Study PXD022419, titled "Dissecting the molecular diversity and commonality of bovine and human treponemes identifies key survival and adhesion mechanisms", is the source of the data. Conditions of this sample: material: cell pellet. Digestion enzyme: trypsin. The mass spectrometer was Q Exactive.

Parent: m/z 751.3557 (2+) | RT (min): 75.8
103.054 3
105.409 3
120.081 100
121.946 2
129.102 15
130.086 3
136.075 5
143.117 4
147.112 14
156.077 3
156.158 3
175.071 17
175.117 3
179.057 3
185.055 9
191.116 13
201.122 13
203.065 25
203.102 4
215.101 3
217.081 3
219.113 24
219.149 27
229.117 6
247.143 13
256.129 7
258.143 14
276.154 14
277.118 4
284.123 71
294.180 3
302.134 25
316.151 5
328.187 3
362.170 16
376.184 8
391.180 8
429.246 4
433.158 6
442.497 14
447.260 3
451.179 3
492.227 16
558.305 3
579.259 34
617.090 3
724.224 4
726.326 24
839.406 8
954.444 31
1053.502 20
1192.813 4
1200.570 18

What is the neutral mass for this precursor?
That works out to 1500.697 Da: (m/z − 1.00728) × 2.

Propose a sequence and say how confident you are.
* DSVFVDLFSTDEK, 0.99

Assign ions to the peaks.
y1 147.112, y2 276.154, y3 391.180, y4 492.227, y5 579.259, y6 726.326, y7 839.406, y8 954.444, y9 1053.502, y10 1200.570, b2 203.065, b3 302.134, y1-H2O 129.102, y1-NH3 130.086, y2-H2O 258.143, b2-H2O 185.055, b3-H2O 284.123, a2 175.071, int DL-CO 201.122, int VD 215.101, int TD 217.081, int VF-CO 219.149, int DL 229.117, int VF 247.143, int VDL 328.187, int FVD 362.170, int DLF 376.184, int FSTD 451.179, immonium F 120.081

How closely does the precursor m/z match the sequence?
The error is -1.0 ppm, given a calculated m/z of 751.3565.